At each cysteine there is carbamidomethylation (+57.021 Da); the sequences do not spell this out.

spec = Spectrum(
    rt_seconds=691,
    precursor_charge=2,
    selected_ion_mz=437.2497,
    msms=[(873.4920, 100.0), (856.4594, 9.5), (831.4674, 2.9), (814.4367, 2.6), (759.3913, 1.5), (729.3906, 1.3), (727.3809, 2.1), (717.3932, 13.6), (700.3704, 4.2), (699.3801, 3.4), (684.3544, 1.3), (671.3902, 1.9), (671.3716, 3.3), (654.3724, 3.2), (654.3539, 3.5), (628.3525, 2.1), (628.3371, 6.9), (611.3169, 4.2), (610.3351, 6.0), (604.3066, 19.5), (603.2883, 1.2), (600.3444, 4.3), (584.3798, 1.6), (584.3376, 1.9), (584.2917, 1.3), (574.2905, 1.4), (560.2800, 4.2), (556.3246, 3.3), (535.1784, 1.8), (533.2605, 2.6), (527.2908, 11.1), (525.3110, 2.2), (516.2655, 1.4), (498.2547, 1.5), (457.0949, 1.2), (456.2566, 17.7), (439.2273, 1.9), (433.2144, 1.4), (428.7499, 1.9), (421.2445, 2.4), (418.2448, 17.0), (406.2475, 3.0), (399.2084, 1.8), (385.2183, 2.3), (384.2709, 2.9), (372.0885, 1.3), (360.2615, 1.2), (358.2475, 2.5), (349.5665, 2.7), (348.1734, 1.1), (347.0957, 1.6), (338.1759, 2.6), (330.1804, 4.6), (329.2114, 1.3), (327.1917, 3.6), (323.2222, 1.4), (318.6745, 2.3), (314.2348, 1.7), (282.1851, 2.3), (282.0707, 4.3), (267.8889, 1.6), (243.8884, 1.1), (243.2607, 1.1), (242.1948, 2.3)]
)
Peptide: RIADATAR
Reliability: near certain, 99%
Modifications: none
Molecular formula: C35H64N14O12
Theoretical neutral mass: 872.4828 Da
Intensity explained: 67%
Source protein: Pyridoxine 5'-phosphate synthase (pdxJ, B8H623)
Protein positions: 117-124
Residues the ladder does not order: none
Fragment matches: 873.4920 is prec, 604.3066 is y6, 456.2566 is b4, 418.2448 is y4, 717.3932 is y7, 527.2908 is b5, 628.3371 is b6, 610.3351 is b6-H2O, 330.1804 is y3-NH3, 600.3444 is a6, 611.3169 is b6-NH3, 700.3704 is y7-NH3, 699.3801 is b7, 533.2605 is y5, 242.1948 is a2, 439.2273 is b4-NH3, 323.2222 is b3-H2O

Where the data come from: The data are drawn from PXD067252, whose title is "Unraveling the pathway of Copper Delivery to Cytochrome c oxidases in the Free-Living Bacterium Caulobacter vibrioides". Sample species: Caulobacter vibrioides NA1000. Experimental condition: strain: NA1000; material: whole cells. Protein digestion was performed with trypsin. The mass spectrometer used for acquisition was timsTOF Pro.